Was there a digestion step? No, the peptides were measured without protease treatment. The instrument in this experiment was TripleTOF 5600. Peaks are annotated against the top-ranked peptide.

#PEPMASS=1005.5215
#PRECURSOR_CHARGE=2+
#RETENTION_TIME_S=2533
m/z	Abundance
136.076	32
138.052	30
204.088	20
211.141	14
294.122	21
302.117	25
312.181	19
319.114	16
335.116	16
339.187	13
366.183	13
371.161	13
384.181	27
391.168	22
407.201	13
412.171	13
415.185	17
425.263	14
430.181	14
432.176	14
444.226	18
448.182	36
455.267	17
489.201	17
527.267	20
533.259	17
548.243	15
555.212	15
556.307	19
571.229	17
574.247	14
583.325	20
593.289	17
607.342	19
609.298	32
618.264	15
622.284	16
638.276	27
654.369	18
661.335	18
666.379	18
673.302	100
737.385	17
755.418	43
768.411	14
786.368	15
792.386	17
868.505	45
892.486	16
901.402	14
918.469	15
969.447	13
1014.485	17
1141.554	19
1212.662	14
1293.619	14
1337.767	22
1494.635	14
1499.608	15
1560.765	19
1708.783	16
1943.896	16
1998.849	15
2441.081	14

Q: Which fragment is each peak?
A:
* 294.12 = y2
* 391.17 = y3
* 448.18 = y4
* 673.30 = y6
* 786.37 = y7
* 312.18 = b3
* 425.26 = b4
* 556.31 = b5
* 755.42 = b7
* 868.51 = b8
* 1337.77 = b13
* 430.18 = y4-H2O
* 609.30 = y6-CH4SO
* 666.38 = b6-H2O
* 737.39 = b7-H2O
* 302.12 = internal GPM(ox)
* 444.23 = internal LMQA
* 455.27 = internal PLLM
* 583.33 = internal PLLMQ
* 654.37 = internal PLLMQA

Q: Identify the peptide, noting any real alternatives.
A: TPLLMQALPMGALPQGPM(ox)Q
Assignment confidence: 0.99
Other possibilities: none close

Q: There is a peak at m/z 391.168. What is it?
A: Ion: y3. m/z: 391.168. Corresponds to the last 3 residues (PMQ), charge 1+.

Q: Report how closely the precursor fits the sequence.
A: Using the theoretical m/z of 1005.5147, one obtains an error of +6.8 ppm.